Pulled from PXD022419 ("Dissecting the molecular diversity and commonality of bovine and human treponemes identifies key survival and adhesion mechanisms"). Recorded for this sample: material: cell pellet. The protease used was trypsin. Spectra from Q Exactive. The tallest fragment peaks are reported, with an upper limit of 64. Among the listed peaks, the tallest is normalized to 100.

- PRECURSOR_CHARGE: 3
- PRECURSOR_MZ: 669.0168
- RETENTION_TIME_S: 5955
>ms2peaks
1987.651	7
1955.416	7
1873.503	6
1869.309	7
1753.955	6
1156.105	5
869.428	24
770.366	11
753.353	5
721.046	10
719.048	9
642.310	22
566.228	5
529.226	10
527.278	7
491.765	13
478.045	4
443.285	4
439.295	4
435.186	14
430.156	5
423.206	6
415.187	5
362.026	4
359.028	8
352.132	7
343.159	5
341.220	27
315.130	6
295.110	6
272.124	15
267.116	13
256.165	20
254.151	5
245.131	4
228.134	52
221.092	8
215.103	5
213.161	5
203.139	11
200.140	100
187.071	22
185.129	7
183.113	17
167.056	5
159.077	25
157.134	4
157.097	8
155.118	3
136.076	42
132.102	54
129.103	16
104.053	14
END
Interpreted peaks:
  104.053 imm. M
  129.103 GV-CO internal
  132.102 y1
  136.076 imm. Y
  157.097 GV internal
  159.077 DA-CO internal
  185.129 y2-H2O
  187.071 DA internal
  200.140 a2
  203.139 y2
  213.161 VL internal
  215.103 VD internal
  221.092 YG internal
  228.134 b2
  245.131 LM internal
  256.165 LAA internal
  267.116 MY-CO internal
  272.124 GVD internal
  295.110 MY internal
  315.130 DAQ internal
  341.220 b3
  343.159 GVDA internal
  352.132 MYG internal
  430.156 DDAQ internal
  435.186 YGVD internal
  642.310 b6
  770.366 b7
  869.428 b8
Best candidate: NLIDDAQVLAALMYGVDAL
Conf.: highly likely
Formula: C89H145N21O29S | Calculated mass: 2004.0238 Da | Precursor mass error: +2.4 ppm | Matched intensity: 77% | Bond coverage: 7 of 18 | Protein: ArgE/DapE family peptidase (HMPREF9195_02074, A0AA87TE75) | Residues: 393-411 | Neutral mass: 2004.029 Da